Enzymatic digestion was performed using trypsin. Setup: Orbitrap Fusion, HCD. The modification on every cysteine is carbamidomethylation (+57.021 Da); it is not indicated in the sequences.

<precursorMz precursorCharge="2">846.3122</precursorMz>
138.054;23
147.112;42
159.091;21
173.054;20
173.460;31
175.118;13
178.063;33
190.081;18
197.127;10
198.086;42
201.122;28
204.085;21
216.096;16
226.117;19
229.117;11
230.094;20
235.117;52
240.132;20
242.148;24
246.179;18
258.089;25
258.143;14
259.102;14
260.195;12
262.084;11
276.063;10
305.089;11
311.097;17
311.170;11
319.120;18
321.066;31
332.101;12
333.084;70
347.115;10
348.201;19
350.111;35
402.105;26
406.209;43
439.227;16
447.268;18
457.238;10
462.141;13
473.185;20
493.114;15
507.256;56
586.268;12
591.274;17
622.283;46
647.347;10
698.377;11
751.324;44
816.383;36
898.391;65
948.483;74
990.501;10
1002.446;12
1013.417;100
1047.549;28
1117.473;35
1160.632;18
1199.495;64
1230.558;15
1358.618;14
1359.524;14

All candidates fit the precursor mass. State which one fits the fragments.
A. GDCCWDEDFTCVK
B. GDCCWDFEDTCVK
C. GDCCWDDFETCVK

Best fit: B

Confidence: 0.99
Explained peaks: y8 (1013.417); b3 (333.084); y7 (898.391); y9 (1199.495); y4 (507.256); y5 (622.283); y6 (751.324); y3 (406.209); y1 (147.112); immonium W (159.091); b2 (173.054); y2 (246.179); b4 (493.114); y10 (1359.524); CWD internal (462.141); a3 (305.089)